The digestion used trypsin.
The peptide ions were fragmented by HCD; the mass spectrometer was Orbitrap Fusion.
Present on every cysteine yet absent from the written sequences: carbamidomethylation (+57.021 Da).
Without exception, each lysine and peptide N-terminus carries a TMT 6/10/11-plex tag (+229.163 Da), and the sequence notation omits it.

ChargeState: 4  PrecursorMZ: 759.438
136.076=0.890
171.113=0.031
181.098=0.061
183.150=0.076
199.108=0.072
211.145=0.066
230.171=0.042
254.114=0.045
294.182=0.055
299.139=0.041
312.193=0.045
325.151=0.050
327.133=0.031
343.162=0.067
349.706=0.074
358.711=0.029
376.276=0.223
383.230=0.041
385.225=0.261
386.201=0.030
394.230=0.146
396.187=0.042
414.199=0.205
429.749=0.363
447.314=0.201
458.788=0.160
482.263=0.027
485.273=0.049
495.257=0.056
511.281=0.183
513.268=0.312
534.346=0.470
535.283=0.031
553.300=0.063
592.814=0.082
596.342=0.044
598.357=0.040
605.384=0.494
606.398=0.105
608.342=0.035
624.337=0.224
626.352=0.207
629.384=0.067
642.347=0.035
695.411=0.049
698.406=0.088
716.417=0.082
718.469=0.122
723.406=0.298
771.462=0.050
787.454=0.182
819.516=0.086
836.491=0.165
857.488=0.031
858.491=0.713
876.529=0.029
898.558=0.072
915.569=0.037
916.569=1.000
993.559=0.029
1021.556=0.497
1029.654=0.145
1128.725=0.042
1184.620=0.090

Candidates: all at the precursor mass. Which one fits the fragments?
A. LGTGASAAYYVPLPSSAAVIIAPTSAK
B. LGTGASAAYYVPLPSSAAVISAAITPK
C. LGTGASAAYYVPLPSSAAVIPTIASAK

Option C, LGTGASAAYYVPLPSSAAVIPTIASAK. Matched ions (b and y): 15 for A, 13 for B and 18 for C.

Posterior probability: 0.99
Fragment ions:
  136.08 imm(Y)
  171.11 internal AV
  181.10 internal PT-H2O
  183.15 internal PL-CO
  199.11 internal PT
  211.15 internal PL
  230.17 tag ion
  294.18 internal IPT-H2O
  299.14 internal YY-CO
  312.19 internal IPT
  327.13 internal YY
  343.16 internal PSSA
  376.28 y1
  383.23 internal PTIA
  414.20 internal PSSAA
  447.31 y2
  458.79 y7(2+)
  482.26 internal PLPSS
  513.27 internal PSSAAV
  534.35 y3
  553.30 internal PLPSSA
  605.38 y4
  629.38 b5
  698.41 b6-H2O
  716.42 b6
  718.47 y5
  771.46 y14(2+)
  787.45 b7
  819.52 y6
  858.49 b8
  876.53 y16(2+)
  898.56 y7-H2O
  916.57 y7
  993.56 a9
  1021.56 b9
  1029.65 y8
  1128.73 y9
  1184.62 b10